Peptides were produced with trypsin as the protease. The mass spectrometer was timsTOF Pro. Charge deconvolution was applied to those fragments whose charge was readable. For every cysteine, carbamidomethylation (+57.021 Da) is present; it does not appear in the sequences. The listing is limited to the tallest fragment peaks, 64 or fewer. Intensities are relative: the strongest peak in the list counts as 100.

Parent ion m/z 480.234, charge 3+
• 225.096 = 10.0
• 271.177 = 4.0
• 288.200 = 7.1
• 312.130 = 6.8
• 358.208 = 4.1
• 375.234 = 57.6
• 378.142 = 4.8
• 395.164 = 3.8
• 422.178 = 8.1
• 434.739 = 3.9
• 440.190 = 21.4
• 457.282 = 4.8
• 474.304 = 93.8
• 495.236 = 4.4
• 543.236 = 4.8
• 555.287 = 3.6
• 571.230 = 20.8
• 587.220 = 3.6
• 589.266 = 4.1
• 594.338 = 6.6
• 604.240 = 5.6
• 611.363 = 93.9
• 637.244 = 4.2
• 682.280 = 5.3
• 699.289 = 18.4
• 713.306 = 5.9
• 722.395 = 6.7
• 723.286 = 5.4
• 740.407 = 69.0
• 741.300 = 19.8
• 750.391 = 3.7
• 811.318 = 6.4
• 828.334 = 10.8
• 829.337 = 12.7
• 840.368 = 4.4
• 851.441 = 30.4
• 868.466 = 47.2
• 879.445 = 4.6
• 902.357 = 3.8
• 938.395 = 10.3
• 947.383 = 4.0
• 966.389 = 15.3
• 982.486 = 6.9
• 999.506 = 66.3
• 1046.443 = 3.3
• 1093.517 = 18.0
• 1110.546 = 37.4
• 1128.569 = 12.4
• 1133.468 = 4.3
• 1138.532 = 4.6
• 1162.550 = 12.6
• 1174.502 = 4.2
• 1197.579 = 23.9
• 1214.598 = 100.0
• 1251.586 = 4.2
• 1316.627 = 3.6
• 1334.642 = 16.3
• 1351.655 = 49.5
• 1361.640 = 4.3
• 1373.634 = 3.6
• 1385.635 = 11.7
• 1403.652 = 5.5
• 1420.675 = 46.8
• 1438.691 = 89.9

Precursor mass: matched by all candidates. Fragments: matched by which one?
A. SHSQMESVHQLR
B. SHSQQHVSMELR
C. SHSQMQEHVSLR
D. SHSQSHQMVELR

SHSQMQEHVSLR, listed as C. Matching b and y ions: 10 for A, 7 for B, 16 for C and 7 for D.

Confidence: 0.99
Fragment ions:
1214.598 y10
611.363 y5
474.304 y4
1438.691 prec
740.407 y6
999.506 y8
375.234 y3
1351.655 y11
868.466 y7
1110.546 y9-NH3
851.441 y7-NH3
1197.579 y10-NH3
440.190 b4
571.230 b5
699.289 b6
828.334 b7
225.096 b2
422.178 b4-H2O
288.200 y2
982.486 y8-NH3
312.130 b3
722.395 y6-H2O
594.338 y5-NH3
543.236 a5
457.282 y4-NH3
358.208 y3-NH3
271.177 y2-NH3
947.383 b8-H2O
434.739 y7²⁺
1046.443 b9-H2O